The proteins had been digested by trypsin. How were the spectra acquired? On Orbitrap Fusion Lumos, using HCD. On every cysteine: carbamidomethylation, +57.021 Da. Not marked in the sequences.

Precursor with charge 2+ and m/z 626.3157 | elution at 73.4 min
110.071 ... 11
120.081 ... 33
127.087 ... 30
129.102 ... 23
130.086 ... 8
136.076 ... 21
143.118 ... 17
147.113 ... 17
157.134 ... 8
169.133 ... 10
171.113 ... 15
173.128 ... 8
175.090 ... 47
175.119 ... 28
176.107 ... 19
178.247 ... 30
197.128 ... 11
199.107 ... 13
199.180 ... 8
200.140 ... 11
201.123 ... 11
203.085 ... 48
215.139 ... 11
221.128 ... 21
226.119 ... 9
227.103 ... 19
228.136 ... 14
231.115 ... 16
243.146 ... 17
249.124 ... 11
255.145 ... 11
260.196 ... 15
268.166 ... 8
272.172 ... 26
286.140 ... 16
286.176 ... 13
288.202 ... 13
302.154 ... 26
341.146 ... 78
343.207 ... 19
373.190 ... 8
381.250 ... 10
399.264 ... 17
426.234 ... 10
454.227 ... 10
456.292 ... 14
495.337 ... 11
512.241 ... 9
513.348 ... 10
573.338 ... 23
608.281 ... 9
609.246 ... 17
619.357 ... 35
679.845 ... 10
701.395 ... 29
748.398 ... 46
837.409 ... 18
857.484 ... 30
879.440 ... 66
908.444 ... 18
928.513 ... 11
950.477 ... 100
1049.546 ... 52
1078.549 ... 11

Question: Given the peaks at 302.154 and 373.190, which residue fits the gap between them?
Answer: The gap is 71.036, which matches alanine (A), residue mass 71.037.

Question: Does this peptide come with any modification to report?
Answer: None to report.

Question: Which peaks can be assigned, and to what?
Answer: y1 at 175.119; y2 at 272.172; y3 at 343.207; y4 at 456.292; y5 at 619.357; y6 at 748.398; y7 at 879.440; y8 at 950.477; y9 at 1049.546; b2 at 203.085; b3 at 302.154; b4 at 373.190; y2-NH3 at 255.145; a2 at 175.090; int(VA-CO) at 143.118; int(VA) at 171.113; int(MV) at 231.115; immonium Y at 136.076

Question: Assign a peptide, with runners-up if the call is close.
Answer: AMVAMEYLAPR
Certainty: 0.99
Likely co-fragmented peptide: EHIQSLEALGVQGVEIR/3 at m/z 626.67, with y2 at 288.202; y5 at 573.338; y6 at 701.395; b7 at 837.409; y8 at 857.484; b8 at 908.444; b10 at 1078.549